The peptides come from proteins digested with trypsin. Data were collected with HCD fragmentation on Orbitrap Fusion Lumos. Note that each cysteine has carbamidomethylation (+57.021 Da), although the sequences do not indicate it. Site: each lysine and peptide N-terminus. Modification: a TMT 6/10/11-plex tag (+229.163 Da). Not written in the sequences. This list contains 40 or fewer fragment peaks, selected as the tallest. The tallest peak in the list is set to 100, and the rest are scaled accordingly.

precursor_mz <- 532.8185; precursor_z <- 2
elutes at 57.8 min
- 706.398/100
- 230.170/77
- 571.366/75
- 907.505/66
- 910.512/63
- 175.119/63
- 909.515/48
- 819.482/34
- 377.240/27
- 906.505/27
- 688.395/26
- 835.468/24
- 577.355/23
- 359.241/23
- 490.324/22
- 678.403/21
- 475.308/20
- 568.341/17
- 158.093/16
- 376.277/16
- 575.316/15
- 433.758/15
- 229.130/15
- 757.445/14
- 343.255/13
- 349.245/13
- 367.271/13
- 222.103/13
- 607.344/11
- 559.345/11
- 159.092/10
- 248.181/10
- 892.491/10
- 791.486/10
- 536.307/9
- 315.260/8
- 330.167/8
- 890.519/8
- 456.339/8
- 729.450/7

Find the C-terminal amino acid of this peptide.
Arginine, written R.

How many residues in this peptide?
7 residues.

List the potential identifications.
FISELAR
Match probability: 99%

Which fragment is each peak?
| m/z | ion |
|---|---|
| 158.09 | y1-NH3 |
| 175.12 | y1 |
| 229.13 | y2-NH3 |
| 230.17 | tag ion |
| 330.17 | internal ISE |
| 349.25 | a1 |
| 359.24 | y3 |
| 377.24 | b1 |
| 490.32 | b2 |
| 559.35 | b3-H2O |
| 575.32 | y5 |
| 577.36 | b3 |
| 678.40 | a4 |
| 688.40 | y6 |
| 706.40 | b4 |
| 791.49 | a5 |
| 819.48 | b5 |
| 890.52 | b6 |

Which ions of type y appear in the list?
y1, y3, y5 and y6.